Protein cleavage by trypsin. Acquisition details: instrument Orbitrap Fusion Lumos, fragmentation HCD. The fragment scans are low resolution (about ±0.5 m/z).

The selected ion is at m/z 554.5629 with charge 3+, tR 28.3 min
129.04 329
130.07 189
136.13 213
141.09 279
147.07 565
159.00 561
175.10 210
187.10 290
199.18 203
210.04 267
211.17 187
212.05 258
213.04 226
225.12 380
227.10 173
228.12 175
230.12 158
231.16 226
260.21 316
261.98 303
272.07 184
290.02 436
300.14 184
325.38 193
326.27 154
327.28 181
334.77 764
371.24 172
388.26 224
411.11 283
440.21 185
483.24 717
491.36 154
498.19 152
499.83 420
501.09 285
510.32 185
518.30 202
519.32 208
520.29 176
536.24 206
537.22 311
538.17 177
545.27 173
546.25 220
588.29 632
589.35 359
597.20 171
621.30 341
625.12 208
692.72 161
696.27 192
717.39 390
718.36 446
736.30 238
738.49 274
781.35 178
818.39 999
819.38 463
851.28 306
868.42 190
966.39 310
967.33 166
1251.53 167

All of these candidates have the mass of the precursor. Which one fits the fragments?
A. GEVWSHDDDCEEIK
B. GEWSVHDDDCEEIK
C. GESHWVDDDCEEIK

C. Matched fragment ions of the b and y series: 11 for A, 11 for B and 14 for C.

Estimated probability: 99%
Explained peaks: [(147.07, "y_1"), (159.00, "W immonium"), (718.36, "y_6-H2O"), (621.30, "y_5"), (129.04, "y_1-H2O"), (260.21, "y_2"), (966.39, "y_8"), (851.28, "y_7"), (187.10, "b_2"), (411.11, "b_4"), (738.49, "y_12(2+)"), (736.30, "y_6"), (518.30, "y_4"), (696.27, "b_6"), (371.24, "y_3-H2O"), (597.20, "b_5"), (1251.53, "y_10"), (967.33, "y_8 isotope"), (692.72, "b_12-H2O(2+)")]